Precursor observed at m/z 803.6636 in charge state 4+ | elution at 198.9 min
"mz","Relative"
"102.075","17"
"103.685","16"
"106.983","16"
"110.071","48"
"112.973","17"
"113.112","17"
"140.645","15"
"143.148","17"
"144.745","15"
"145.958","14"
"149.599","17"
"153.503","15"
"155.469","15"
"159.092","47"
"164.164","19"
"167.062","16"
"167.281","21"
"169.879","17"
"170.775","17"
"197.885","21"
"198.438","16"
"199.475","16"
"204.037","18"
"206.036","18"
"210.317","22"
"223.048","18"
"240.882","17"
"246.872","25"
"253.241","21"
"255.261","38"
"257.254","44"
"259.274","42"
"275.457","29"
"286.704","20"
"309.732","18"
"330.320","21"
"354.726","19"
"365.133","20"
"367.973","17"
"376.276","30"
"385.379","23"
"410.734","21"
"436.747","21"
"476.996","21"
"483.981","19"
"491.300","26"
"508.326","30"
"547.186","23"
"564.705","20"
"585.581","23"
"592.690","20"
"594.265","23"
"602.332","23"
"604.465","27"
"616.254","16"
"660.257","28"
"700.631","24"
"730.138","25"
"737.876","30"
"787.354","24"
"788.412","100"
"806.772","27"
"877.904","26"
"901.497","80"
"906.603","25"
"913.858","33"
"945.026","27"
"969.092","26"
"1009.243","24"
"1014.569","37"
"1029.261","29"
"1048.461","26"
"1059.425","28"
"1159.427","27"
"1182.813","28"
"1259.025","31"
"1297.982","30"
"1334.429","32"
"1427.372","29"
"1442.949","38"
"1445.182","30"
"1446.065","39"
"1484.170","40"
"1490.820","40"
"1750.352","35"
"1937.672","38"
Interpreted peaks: 376.276: y1, 491.300: y2, 602.332: b4, 788.412: b5, 901.497: b6, 1014.569: b7, 110.071: Imm-H, 159.092: Imm-W
Potential peptides: {"(tmt)-SVEGWILFVTGVHEEAQEDDIHDK(tmt)": 0.90}
Mods: a TMT 6/10/11-plex tag on the N-terminus and a TMT 6/10/11-plex tag on K24; Chemical formula: C138[13C]8H221N33[15N]2O46; Calculated monoisotopic mass: 3210.6239 Da; Explained intensity: 17%; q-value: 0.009; From protein: RNA-binding protein 8A (MGAL_10B084074, A0A8B6DT66); Protein positions: 70-93; Taxon: Mytilus galloprovincialis; Order not shown by the fragments: S1-G4, F8-H22

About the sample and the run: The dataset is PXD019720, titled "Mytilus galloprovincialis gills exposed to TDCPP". Sample species: Mytilus galloprovincialis. Experimental condition: run type: fraction series; material: gills; mixed conditions: control, solvent control (acetone) and TDCPP 10 µg/L at 7 and 28 days; extract: high pH reversed-phase peptide fraction; fraction: fraction 5. Digestion: trypsin. The experiment used LTQ Orbitrap Elite as its mass spectrometer.